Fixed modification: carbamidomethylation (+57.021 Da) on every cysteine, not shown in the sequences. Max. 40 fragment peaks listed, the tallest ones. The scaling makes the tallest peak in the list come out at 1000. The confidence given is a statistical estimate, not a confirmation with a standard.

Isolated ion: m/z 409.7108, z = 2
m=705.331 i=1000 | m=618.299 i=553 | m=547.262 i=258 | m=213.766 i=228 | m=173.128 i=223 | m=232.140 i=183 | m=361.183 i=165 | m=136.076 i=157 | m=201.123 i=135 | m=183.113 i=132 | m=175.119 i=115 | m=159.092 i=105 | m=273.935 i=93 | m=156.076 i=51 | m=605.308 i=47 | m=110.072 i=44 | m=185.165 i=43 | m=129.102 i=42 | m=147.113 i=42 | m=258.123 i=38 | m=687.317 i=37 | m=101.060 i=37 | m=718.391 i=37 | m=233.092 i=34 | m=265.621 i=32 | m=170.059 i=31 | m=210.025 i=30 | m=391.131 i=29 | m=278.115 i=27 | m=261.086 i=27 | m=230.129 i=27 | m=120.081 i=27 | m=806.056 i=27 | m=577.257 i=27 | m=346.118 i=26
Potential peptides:
#1 ISAWEGR, 0.99
PTMs: none; Molecular formula: C36H55N11O11; Monoisotopic mass: 817.4083 Da; Precursor mass error: -1.5 ppm; Backbone bonds with an ion: 6 of 6; Protein match: DENN domain-containing protein 2B (Dennd2b, Q924W7); Position in protein: 165-171; Taxon: Mus musculus; Observed mass: 817.407 Da; Residues the ladder does not order: none
Fragment assignments:
* 159.092 = W immonium
* 173.128 = a2
* 175.119 = y1
* 183.113 = b2-18
* 201.123 = b2
* 230.129 = int AW-28
* 232.140 = y2
* 258.123 = int AW
* 265.621 = y4-17^2+
* 361.183 = y3
* 547.262 = y4
* 618.299 = y5
* 687.317 = y6-18
* 705.331 = y6

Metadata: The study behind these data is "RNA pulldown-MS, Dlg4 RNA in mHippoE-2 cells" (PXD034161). Taxon: Mus musculus. Experimental condition: strain: mHippoE-2; material: hippocampal cell line lysate; extract: RNA pulldown, streptavidin-agarose, biotin elution. The peptides come from proteins digested with trypsin. The spectra were recorded on Q Exactive HF.